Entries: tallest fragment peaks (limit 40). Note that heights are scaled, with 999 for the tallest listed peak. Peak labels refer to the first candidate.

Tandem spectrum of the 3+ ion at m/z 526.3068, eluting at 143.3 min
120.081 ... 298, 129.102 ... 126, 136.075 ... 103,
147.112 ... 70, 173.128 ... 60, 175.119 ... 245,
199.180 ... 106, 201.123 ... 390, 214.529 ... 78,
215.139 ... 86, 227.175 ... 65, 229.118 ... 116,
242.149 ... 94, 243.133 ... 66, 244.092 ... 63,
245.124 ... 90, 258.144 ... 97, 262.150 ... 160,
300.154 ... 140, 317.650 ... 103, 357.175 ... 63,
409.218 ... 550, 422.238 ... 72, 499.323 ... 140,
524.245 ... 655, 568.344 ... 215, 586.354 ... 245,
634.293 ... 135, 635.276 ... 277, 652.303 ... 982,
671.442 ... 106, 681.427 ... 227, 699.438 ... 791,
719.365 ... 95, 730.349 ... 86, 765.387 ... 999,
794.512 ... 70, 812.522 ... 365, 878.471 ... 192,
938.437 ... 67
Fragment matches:
y1 +R	175.119
y2 +S	262.150
y3 +F	409.218
y4 +D	524.245
y5 +Q	652.303
y6 +L	765.387
y7 +I	878.471
b5	499.323
b6 +S	586.354
b7 +L	699.438
b8 +I	812.522
y2-NH3	245.124
y5-H2O	634.293
y5-NH3	635.276
y5-H2O(2+)	317.650
b6-H2O	568.344
b7-H2O	681.427
b8-H2O	794.512
a7	671.442
LS-CO internal	173.128
LI-CO internal	199.180
LS internal	201.123
LI internal	227.175
LQ internal	242.149
QD internal	244.092
SVA internal	258.144
LQD internal	357.175
imm. F	120.081
Leading candidate: KSVALSLILQDFSR, 99%
Modified residues: none | Molecular formula: C71H121N19O21 | Calculated mass: 1575.8984 Da | Error: +0.1 ppm | Bonds covered: 9 of 13 | Observed mass: 1575.899 Da | Specificity: one end was not made by the enzyme

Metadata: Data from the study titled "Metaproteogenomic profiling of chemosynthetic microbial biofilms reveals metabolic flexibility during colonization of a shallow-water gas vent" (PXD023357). Metaproteogenomic study of filamentous chemosynthetic microbial biofilms at a shallow-water CO2/H2S gas vent, comparing a young biofilm (grown 4 days on glass slides) with an established filament community on rocks. One sample of each stage was analysed by label-free metaproteomics, with metagenomes used for protein identification. Experimental condition: organism: microbial mat metagenome (Epsilon- and Gammaproteobacteria); material: filamentous microbial biofilm; setting: shallow-water marine gas vent, about 3 m depth; extract: total protein, Laemmli buffer and urea, in-gel trypsin digest; method: label-free nanoLC-MS/MS, C18, Q Exactive HF, data-dependent acquisition. Proteolysis: trypsin.